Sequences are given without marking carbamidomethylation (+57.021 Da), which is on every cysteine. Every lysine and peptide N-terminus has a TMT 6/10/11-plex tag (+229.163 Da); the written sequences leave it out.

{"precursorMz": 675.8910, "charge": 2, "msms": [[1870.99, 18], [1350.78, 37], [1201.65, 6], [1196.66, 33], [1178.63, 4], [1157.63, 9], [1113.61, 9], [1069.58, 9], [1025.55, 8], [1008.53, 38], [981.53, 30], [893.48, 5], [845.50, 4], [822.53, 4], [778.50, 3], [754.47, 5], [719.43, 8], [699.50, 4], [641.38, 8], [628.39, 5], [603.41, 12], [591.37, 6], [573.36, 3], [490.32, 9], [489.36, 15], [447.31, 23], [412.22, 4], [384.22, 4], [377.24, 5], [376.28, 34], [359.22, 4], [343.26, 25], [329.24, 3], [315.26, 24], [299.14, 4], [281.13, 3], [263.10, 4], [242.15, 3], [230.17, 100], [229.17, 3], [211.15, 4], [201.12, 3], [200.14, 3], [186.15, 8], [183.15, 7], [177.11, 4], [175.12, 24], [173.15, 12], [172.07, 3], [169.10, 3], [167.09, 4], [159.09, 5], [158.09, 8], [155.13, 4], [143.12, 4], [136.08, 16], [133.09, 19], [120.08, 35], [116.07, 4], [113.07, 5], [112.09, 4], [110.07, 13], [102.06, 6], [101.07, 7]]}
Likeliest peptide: LPSNLFQFR, 0.98
Molecular formula: C61[13C]4H100N15[15N]O15 | Bonds covered: 4 of 8 | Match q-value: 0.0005 | Precursor neutral mass: 1349.767 Da
Peak assignments: {"101.07": "immonium Q", "112.09": "immonium R-17", "120.08": "immonium F", "158.09": "y1-17", "175.12": "y1", "230.17": "cleaved tag", "281.13": "int PSN-18", "299.14": "int PSN", "315.26": "a1", "343.26": "b1", "412.22": "int PSNL", "641.38": "b4", "754.47": "b5", "1008.53": "y8", "1350.78": "precursor"}

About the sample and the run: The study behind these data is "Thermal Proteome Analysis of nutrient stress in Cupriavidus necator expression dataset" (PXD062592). Source organism: Cupriavidus necator H16. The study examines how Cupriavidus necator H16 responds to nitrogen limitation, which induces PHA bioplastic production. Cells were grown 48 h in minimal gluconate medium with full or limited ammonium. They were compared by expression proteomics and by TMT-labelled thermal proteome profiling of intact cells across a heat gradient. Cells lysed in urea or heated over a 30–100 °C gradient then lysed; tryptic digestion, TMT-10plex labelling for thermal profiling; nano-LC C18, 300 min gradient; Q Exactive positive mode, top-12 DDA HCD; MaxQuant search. Sample conditions: strain: H16; material: cells. Digested with trypsin. For these measurements the instrument was Q Exactive. Fragment peaks have been charge-reduced to 1+ wherever their charge could be determined.